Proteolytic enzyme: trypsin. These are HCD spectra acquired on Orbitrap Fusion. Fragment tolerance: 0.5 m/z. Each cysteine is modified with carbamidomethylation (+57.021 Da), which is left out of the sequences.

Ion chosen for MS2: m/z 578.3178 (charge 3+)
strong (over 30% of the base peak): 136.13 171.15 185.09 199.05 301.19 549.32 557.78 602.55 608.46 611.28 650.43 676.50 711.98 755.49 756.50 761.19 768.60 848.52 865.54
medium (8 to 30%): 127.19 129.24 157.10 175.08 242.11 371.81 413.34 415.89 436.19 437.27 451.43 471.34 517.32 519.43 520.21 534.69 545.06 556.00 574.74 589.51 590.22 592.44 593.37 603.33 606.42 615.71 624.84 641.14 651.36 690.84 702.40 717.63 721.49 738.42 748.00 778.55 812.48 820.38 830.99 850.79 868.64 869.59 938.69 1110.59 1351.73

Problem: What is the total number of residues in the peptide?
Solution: A total of 16 residues.

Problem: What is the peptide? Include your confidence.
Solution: LPGPGAVYISQTLNFR (almost certain)

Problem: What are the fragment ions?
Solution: 136.13 imm(Y); 157.10 y1-H2O; 175.08 y1; 436.19 y3; 549.32 y4; 592.44 b7; 650.43 y5; 651.36 y5 iso1; 755.49 b8; 778.55 y6; 848.52 y7-NH3; 865.54 y7; 868.64 b9; 1351.73 y12-NH3

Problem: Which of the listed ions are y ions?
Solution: y1, y3, y4, y5, y6 and y7.

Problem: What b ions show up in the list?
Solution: b7, b8 and b9.

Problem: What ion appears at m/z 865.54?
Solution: Peak at m/z 865.54, assigned y7: the last 7 residues (SQTLNFR), charge 1+.